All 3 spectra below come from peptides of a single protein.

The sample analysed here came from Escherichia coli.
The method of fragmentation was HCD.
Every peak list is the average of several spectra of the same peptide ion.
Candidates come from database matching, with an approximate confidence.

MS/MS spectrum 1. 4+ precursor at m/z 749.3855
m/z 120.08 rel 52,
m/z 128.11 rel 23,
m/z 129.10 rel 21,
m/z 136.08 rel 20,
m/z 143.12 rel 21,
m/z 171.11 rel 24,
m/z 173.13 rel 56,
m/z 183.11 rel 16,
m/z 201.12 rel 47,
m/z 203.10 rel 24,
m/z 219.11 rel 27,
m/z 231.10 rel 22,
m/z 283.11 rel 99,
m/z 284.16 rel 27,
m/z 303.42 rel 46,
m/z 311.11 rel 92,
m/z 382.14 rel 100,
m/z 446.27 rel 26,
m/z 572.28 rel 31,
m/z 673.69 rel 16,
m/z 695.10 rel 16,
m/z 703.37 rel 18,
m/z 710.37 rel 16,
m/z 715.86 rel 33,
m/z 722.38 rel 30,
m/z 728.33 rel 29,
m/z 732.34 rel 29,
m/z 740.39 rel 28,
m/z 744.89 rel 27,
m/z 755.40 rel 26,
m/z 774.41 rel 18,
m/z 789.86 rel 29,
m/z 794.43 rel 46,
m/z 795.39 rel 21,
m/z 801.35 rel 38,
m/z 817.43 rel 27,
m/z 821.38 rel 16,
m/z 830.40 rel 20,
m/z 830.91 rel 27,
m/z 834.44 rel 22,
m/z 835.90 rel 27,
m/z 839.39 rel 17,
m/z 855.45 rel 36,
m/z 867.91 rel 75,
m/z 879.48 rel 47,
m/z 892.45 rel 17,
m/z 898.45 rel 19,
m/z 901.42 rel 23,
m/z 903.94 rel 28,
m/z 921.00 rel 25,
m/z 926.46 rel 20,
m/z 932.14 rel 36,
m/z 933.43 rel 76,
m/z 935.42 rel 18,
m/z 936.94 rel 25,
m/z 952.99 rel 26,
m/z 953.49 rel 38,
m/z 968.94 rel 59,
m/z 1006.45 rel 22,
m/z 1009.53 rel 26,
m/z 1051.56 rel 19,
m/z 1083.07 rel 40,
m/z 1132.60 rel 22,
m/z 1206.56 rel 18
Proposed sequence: VTTENGEVFLM(+15.99)GLVTEREAKAAADIASR
How sure: firm, 99%
Next best: -
Matched peaks: 446.27 y4+, 703.37 y7+ +AAD, 774.41 y8+ +A, 744.89 y14++, 794.43 y15++ +V, 879.48 y17++ +GL, 952.99 y18++ +M(+15.99), 1009.53 y19++ +L, 1083.07 y20++ +F, 722.38 y20+++, 1132.60 y21++ +V, 755.40 y21+++, 817.43 y23+++ +GE, 855.45 y24+++ +N, 898.45 y25+++ +E, 932.14 y26+++ +T, 201.12 b2+ +VT, 921.00 y18-CH4SO++, 183.11 b2-H2O+, 284.16 b3-H2O+, 173.13 a2+, 120.08 imm(F), 953.49 y18++ M+1

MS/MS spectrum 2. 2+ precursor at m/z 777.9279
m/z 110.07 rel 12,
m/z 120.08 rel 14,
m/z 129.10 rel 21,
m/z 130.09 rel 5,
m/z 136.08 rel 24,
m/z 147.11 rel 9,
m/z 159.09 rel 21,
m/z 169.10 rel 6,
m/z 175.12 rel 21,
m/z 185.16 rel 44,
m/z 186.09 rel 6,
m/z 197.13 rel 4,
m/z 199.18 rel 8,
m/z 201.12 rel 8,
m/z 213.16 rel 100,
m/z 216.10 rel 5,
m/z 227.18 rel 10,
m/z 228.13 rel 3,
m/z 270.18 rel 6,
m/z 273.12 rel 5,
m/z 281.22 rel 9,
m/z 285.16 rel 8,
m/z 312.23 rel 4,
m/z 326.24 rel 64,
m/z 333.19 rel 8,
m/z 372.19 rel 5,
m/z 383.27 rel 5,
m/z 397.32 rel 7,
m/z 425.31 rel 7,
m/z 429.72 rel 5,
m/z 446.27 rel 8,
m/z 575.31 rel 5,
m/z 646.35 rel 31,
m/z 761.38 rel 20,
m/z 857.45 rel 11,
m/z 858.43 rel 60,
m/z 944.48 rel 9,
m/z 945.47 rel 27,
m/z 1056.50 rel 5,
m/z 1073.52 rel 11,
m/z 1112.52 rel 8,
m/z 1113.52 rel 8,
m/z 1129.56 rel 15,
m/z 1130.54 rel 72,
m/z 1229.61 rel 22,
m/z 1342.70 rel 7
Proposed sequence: VLLVGQSPN(+0.98)AELSAR
How sure: firm, 99%
Next best: -
Matched peaks: 175.12 y1+ +R, 333.19 y3+ +SA, 446.27 y4+ +L, 575.31 y5+ +E, 646.35 y6+ +A, 761.38 y7+ +N(+0.98), 858.43 y8+ +P, 429.72 y8++, 945.47 y9+ +S, 1073.52 y10+ +Q, 1130.54 y11+ +G, 1229.61 y12+ +V, 1342.70 y13+ +L, 213.16 b2+ +VL, 326.24 b3+ +L, 425.31 b4+ +V, 372.19 y7-H2O++, 1056.50 y10-NH3+, 1113.52 y11-NH3+, 185.16 a2+, 397.32 a4+, 186.09 internal-GQ, 199.18 internal-LL-CO, 201.12 internal-LS, 216.10 internal-QS, 227.18 internal-LL, 270.18 internal-LVG, 273.12 internal-GQS, 285.16 internal-VGQ, 383.27 internal-LLVG

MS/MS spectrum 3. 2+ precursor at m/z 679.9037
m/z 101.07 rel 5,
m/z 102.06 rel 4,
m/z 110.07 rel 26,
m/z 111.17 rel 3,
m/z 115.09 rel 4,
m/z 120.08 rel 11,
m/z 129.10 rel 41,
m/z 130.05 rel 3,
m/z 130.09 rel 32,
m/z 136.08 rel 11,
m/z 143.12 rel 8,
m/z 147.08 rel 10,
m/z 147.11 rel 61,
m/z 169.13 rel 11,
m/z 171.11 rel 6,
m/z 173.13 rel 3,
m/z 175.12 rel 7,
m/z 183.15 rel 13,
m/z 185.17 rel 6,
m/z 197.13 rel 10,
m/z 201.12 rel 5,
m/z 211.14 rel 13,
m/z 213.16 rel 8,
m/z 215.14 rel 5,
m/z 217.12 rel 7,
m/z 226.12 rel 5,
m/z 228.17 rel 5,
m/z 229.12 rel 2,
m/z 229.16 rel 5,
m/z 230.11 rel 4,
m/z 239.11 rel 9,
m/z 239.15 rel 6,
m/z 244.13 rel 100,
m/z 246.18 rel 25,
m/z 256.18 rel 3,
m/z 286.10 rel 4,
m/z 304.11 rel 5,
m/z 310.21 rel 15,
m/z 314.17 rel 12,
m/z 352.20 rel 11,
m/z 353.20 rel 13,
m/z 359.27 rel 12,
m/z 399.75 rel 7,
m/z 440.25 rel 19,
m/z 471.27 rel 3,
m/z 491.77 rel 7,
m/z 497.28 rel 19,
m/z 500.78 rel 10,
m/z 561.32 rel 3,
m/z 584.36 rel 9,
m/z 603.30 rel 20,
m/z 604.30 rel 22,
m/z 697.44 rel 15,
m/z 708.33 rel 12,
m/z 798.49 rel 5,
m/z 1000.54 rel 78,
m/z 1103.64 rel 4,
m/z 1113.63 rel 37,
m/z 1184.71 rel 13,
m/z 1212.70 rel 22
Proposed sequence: VRSQLLTSDLVK
How sure: firm, 99%
Next best: -
Matched peaks: 147.11 y1+ +K, 246.18 y2+ +V, 359.27 y3+ +L, 561.32 y5+ +SD, 1103.64 y10+, 256.18 b2+ +VR, 471.27 b4+ +SQ, 584.36 b5+ +L, 697.44 b6+ +L, 798.49 b7+ +T, 399.75 b7++, 1000.54 b9+ +SD, 500.78 b9++, 1113.63 b10+ +L, 1212.70 b11+ +V, 129.10 y1-H2O+, 130.09 y1-NH3+, 228.17 y2-H2O+, 229.16 y2-NH3+, 239.15 b2-NH3+, 491.77 b9-H2O++, 1184.71 a11+, 185.17 internal-LV-CO, 197.13 internal-LT-H2O, 201.12 internal-DL-CO, 213.16 internal-LV, 215.14 internal-LT, 229.12 internal-DL, 286.10 internal-TSD-H2O, 304.11 internal-TSD, 101.07 imm(Q)

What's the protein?
Outer membrane lipoprotein DolP (dolP, P64596).

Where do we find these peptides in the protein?
VLLVGQSPNAELSAR (79-93), VRSQLLTSDLVK (132-143), VTTENGEVFLMGLVTEREAKAAADIASR (149-176).

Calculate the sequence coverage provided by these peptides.
55 of 191 residues (29%).